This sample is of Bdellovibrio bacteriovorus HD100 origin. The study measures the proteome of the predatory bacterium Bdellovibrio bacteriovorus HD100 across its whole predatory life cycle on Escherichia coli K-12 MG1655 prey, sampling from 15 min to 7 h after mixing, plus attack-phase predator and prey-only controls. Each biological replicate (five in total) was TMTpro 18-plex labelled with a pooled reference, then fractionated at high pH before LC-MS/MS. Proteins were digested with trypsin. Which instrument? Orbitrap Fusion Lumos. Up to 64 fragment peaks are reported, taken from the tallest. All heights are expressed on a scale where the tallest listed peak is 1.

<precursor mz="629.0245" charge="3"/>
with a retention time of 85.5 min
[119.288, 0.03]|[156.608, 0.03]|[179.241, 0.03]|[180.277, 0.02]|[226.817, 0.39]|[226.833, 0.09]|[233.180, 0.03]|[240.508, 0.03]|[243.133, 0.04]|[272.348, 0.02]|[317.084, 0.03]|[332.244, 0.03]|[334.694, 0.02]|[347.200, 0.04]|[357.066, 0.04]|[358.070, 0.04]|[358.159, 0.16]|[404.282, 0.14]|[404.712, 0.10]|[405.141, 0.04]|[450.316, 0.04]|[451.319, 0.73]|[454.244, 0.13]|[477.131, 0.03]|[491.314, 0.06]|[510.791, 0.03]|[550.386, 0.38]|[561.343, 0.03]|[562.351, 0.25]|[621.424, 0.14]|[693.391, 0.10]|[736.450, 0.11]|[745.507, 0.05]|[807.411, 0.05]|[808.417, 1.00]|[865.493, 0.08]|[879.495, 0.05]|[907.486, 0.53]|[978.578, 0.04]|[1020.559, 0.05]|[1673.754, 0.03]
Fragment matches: 243.133 -> internal LE, 358.159 -> internal LED, 404.282 -> b(1), 405.141 -> internal SAMD, 451.319 -> y(1), 491.314 -> b(2), 550.386 -> y(2), 562.351 -> b(3), 621.424 -> y(3), 693.391 -> b(4), 736.450 -> y(4), 808.417 -> b(5), 865.493 -> y(5), 879.495 -> a(6), 907.486 -> b(6), 978.578 -> y(6)
Call: (tmtpro)-VSAMDVLEDAVK(tmtpro)
ID confidence: 99%
Formula: C70[13C]14H143N15[15N]4O26S
Theoretical neutral mass: 1884.0523 Da
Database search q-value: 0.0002
Organism: Bdellovibrio bacteriovorus